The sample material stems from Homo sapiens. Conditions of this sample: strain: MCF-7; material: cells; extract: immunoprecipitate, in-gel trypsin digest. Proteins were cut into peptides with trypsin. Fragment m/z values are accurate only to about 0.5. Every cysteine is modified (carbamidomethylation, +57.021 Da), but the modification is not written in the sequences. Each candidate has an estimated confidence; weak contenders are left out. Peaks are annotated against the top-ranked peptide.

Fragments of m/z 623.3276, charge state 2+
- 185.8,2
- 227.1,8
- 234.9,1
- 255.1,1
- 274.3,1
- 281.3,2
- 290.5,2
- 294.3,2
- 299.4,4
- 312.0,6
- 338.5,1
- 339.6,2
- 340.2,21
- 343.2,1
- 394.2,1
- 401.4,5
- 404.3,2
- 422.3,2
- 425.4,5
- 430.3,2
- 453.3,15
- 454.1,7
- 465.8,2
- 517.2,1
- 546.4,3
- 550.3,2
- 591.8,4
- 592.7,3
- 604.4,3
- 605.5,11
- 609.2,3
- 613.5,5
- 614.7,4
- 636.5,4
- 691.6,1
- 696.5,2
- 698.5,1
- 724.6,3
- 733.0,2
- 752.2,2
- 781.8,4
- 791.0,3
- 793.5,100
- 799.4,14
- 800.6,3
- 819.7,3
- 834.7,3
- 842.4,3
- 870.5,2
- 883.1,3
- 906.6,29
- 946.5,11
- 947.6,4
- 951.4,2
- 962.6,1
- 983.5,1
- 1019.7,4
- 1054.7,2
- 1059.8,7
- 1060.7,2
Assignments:
| m/z | ion |
|---|---|
| 227.1 | b(2) |
| 340.2 | b(3) |
| 425.4 | a(4) |
| 453.3 | b(4) or y(3) |
| 550.3 | b(5) |
| 696.5 | y(6) |
| 793.5 | y(7) |
| 906.6 | y(8) |
| 1019.7 | y(9) |
Matches:
1) [Delta:H(2)C(2)]-EAIIPGSVYDR (confidence 85%)
Precursor error: +0.4 ppm; Intensity explained: 53%; Bond coverage: 4 of 10; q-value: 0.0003; Taxon: Homo sapiens; Precursor neutral mass: 1244.641 Da